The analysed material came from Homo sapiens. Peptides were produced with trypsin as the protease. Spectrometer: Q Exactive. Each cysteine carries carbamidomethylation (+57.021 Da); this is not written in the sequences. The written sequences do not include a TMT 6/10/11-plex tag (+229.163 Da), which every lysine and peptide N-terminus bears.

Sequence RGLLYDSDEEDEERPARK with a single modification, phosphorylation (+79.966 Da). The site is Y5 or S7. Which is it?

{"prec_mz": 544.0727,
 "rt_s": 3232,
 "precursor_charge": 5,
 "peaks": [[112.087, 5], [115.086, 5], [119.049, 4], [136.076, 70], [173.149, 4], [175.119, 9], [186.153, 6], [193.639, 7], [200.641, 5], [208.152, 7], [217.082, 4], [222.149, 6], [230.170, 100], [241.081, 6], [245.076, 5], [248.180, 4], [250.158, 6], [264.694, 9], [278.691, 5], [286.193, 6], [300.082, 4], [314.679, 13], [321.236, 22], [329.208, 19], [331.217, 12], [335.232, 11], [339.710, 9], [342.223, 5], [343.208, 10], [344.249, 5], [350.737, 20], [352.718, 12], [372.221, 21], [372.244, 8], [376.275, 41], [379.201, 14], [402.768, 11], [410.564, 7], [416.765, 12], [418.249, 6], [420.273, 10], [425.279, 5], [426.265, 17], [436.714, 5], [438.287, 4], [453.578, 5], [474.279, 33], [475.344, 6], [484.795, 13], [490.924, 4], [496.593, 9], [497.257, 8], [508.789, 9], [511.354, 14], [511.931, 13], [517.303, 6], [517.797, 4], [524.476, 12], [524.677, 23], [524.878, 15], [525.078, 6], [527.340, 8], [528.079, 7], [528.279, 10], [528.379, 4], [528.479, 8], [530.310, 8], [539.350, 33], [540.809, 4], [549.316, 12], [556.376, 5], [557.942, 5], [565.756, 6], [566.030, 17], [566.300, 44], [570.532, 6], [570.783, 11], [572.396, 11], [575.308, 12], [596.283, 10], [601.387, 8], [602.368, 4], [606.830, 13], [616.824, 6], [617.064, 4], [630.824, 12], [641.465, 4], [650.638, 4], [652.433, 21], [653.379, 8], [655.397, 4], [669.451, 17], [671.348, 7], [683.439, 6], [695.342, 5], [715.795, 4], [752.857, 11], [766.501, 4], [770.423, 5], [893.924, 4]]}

The modification must be on S7, not on Y5, to fit b5++ at 416.765 and b6++ at 474.279. The modification resides on S7; written in full, RGLLYDS(ph)DEEDEERPARK.

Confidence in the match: very strong, 99%
Labelled peaks: immonium R-NH3 at 112.09; immonium Y at 136.08; b1++ at 193.64; int DE-CO at 217.08; b2++ at 222.15; tag ion at 230.17; int DE at 245.08; b3++ at 278.69; y5+++ at 286.19; y6+++ at 329.21; b4++ at 335.23; y4-NH3++ at 342.22; y4++ at 350.74; y7+++ at 372.22; y1 at 376.28; y8+++ at 410.56; b5++ at 416.77; y5-NH3++ at 420.27; b2-H2O at 425.28; b2-NH3 at 426.27; y9+++ at 453.58; b6++ at 474.28; y6-NH3++ at 484.80; y10+++ at 496.59; b7-H3PO4++ at 508.79; precursor-H3PO4^5 at 524.48; precursor-H3PO4^5 13C at 524.68; precursor-H3PO4^5 13C2 at 524.88; precursor-H3PO4^5 13C3 at 525.08; a3 at 528.38; b3-NH3 at 539.35; y7-NH3++ at 549.32; b3 at 556.38; b8-H3PO4++ at 566.30; y8-NH3++ at 606.83; b9-H3PO4++ at 630.82; b4-NH3 at 652.43; y9-NH3++ at 671.35; y4-NH3 at 683.44; b10-H3PO4++ at 695.34; b11-H3PO4++ at 752.86; y13-H3PO4++ at 893.92